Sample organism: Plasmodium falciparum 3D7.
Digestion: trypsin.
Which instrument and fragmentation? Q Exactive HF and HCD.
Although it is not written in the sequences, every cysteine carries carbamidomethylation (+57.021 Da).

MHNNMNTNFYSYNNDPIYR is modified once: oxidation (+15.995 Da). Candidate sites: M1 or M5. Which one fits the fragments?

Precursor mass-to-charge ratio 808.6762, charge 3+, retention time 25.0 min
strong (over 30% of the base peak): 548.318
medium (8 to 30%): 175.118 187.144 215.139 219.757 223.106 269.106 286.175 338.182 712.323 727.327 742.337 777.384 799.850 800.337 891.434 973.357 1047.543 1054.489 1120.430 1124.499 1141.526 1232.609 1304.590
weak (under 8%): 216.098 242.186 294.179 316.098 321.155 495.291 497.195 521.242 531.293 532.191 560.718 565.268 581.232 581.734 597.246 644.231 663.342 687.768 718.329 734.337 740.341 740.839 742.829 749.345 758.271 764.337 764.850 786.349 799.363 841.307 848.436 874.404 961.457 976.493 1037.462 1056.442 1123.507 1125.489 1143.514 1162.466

MHNNM(+15.99)NTNFYSYNNDPIYR, with M5 as the site. What is seen for b2 at 269.106 and b4 at 497.195 fits M5 and does not fit M1.

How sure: 99%
Fragment matches:
175.12: y1
216.10: internal-NT
269.11: b2
321.16: y2-NH3
338.18: y2
497.20: b4
531.29: y4-NH3
548.32: y4
560.72: b9^2
644.23: b5
663.34: y5
758.27: b6
777.38: y6
841.31: b7-H2O
874.40: y7-NH3
891.43: y7
973.36: b8
1037.46: y8-NH3
1054.49: y8
1120.43: b9
1123.51: y9-H2O
1124.50: y9-NH3
1141.53: y9
1304.59: y10